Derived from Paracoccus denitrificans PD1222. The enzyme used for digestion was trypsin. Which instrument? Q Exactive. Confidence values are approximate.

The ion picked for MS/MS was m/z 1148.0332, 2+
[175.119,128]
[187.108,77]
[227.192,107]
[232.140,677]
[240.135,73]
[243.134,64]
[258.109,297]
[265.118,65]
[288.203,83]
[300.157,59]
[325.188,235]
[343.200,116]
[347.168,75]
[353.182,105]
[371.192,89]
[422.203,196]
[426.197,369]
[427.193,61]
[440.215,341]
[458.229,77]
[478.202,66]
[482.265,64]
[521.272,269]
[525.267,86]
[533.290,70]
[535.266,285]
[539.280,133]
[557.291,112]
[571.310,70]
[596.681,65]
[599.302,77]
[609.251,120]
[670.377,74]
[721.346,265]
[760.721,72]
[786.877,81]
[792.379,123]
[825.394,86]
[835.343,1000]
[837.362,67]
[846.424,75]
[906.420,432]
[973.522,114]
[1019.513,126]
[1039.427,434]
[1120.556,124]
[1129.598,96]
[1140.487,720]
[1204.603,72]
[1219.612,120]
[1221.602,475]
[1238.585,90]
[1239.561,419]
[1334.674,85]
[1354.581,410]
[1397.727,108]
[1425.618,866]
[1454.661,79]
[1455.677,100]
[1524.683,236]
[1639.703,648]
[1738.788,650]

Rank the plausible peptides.
EAGLSVVDVADVTGFPEMMDGR - 0.99

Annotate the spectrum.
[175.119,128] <y1>
[187.108,77] <int SV>
[227.192,107] <?>
[232.140,677] <y2>
[240.135,73] <?>
[243.134,64] <?>
[258.109,297] <b3>
[265.118,65] <?>
[288.203,83] <?>
[300.157,59] <?>
[325.188,235] <?>
[343.200,116] <a4>
[347.168,75] <y3>
[353.182,105] <b4-H2O>
[371.192,89] <b4>
[422.203,196] <?>
[426.197,369] <?>
[427.193,61] <?>
[440.215,341] <b5-H2O>
[458.229,77] <b5>
[478.202,66] <y4>
[482.265,64] <?>
[521.272,269] <?>
[525.267,86] <?>
[533.290,70] <?>
[535.266,285] <?>
[539.280,133] <b6-H2O>
[557.291,112] <b6>
[571.310,70] <?>
[596.681,65] <?>
[599.302,77] <?>
[609.251,120] <y5>
[670.377,74] <?>
[721.346,265] <?>
[760.721,72] <?>
[786.877,81] <?>
[792.379,123] <?>
[825.394,86] <?>
[835.343,1000] <y7>
[837.362,67] <?>
[846.424,75] <?>
[906.420,432] <?>
[973.522,114] <?>
[1019.513,126] <?>
[1039.427,434] <y9>
[1120.556,124] <?>
[1129.598,96] <?>
[1140.487,720] <y10>
[1204.603,72] <?>
[1219.612,120] <?>
[1221.602,475] <?>
[1238.585,90] <?>
[1239.561,419] <y11>
[1334.674,85] <?>
[1354.581,410] <y12>
[1397.727,108] <?>
[1425.618,866] <y13>
[1454.661,79] <?>
[1455.677,100] <?>
[1524.683,236] <y14>
[1639.703,648] <y15>
[1738.788,650] <y16>